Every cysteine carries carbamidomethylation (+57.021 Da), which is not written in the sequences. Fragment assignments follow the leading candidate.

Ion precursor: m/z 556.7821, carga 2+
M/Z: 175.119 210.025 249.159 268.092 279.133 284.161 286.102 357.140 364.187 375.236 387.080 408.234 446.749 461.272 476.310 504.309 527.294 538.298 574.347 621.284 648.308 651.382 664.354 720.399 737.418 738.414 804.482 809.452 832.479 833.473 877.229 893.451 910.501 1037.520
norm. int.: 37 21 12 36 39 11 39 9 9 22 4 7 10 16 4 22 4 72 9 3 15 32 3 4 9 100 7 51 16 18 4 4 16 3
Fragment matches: 175.119 (y1 +R), 375.236 (y3 +VT), 538.298 (y4 +Y), 651.382 (y5 +I), 738.414 (y6 +S), 809.452 (y7 +A), 910.501 (y8 +T), 720.399 (y6-H2O), 446.749 (y8-H2O^2+), 286.102 (b3-H2O), 357.140 (b4-H2O), 364.187 (int SIY)
First choice: DSTASIYVTR
Match confidence: 99%
Lower-ranked matches: none close
Chemical formula: C47H77N13O18; Calculated mass: 1111.5510 Da; Error: -1.2 ppm; Cleavages seen: 7 of 9; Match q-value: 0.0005; Neutral mass: 1111.550 Da

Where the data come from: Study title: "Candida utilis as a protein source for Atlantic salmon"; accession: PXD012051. Sample species: Salmo salar. Plasma diluted to 40 µg protein, in-solution trypsin digestion, ZipTip C18 cleanup; nanoLC on 50 cm Acclaim PepMap C18 coupled to Q Exactive, DDA top-10 HCD, label-free MS1 quantification with MaxQuant. Recorded for this sample: material: blood plasma. Digestion was done with trypsin. Spectrometer: Q Exactive.